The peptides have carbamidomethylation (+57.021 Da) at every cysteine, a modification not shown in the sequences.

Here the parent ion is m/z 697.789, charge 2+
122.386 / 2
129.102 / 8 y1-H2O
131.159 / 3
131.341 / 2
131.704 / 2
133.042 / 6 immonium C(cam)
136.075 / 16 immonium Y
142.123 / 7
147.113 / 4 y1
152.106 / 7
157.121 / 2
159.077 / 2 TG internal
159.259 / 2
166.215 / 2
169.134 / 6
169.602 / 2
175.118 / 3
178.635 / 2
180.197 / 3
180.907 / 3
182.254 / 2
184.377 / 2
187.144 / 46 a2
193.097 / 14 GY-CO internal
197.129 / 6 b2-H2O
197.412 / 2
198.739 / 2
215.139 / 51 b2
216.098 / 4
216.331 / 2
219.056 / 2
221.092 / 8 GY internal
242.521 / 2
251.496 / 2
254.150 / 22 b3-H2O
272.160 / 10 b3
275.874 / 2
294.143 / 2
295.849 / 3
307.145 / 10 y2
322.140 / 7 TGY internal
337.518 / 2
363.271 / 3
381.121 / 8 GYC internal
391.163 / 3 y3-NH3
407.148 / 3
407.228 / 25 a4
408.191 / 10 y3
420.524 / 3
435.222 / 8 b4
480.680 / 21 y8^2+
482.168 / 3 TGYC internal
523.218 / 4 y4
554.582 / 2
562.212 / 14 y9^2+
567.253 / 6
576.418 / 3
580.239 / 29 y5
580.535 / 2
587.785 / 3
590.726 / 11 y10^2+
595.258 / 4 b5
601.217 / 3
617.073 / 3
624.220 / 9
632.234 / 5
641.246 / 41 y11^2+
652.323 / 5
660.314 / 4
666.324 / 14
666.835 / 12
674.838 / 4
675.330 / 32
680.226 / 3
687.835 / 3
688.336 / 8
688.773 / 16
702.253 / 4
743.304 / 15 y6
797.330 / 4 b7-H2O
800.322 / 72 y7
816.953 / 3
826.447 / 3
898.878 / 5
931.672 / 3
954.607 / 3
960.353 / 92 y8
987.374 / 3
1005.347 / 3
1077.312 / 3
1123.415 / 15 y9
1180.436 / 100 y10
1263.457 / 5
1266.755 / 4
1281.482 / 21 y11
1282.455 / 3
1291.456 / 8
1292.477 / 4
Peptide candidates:
- LTGYCGYGDTCK - 99%
Mods: only the fixed ones
Theoretical neutral mass: 1393.5642 Da
Explained intensity: 72%
Bond coverage: 11 of 11
From protein: Pre-mRNA-splicing factor cwf24 (cwf24, Q9P6R8)
Species: Schizosaccharomyces pombe
Measured neutral mass: 1393.563 Da
Residues whose order the peaks leave open: none

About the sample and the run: The sample material stems from Schizosaccharomyces pombe. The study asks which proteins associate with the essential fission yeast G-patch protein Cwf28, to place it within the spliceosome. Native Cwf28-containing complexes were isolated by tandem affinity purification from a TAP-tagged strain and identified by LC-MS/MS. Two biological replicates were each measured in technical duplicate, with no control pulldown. Recorded for this sample: strain: h- cwf28-TAP::KanMX4; genotype: Cwf28 C-terminally TAP-tagged; material: tandem affinity purification eluate from cells; treatment: bait: Cwf28-TAP; medium: YE + 5S, 32 °C; extract: tandem affinity purification, tryptic digest. Digestion was done with trypsin. Instrument = LTQ Orbitrap Elite; fragmentation = HCD.